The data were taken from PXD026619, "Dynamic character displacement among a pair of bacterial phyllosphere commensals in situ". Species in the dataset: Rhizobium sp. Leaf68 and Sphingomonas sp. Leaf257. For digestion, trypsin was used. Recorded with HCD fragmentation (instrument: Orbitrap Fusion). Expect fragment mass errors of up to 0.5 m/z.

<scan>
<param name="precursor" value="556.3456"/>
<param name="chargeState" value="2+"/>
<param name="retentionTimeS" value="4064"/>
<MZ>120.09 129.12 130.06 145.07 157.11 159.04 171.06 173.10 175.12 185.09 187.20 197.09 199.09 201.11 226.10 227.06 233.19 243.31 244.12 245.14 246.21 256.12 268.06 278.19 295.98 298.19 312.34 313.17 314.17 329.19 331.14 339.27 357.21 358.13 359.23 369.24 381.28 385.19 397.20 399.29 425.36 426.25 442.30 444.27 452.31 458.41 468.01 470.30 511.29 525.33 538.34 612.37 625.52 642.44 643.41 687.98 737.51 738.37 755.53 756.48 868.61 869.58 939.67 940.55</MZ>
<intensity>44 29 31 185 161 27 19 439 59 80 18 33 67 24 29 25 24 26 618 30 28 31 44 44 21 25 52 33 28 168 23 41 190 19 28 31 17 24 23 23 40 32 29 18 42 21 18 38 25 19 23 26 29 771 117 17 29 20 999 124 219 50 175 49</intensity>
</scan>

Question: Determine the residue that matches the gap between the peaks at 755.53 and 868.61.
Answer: The gap is 113.08, which matches leucine or isoleucine (L/I), residue mass 113.08.

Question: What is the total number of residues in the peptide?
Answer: The peptide has 11 residues.

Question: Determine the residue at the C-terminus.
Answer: R (arginine).

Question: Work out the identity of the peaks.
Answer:
* 175.12 = y1
* 246.21 = y2
* 359.23 = y3
* 458.41 = y4
* 278.19 = y5++
* 642.44 = y6
* 755.53 = y7
* 868.61 = y8
* 939.67 = y9
* 173.10 = b2
* 244.12 = b3
* 357.21 = b4
* 470.30 = b5
* 157.11 = y1-H2O
* 538.34 = y5-NH3
* 737.51 = y7-H2O
* 226.10 = b3-H2O
* 339.27 = b4-H2O
* 452.31 = b5-H2O
* 145.07 = a2
* 329.19 = a4
* 442.30 = a5
* 358.13 = b4 isotope
* 643.41 = y6 isotope
* 756.48 = y7 isotope
* 869.58 = y8 isotope
* 940.55 = y9 isotope

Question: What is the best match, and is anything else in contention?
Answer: TAAILSPVLAR (prob. 99%)

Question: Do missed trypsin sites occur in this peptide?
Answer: Count: 0.

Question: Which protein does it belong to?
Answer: Aminopeptidase (N4G62_06385, A0ABU5LP04, Sphingomonas sanguinis), residues 633 to 643.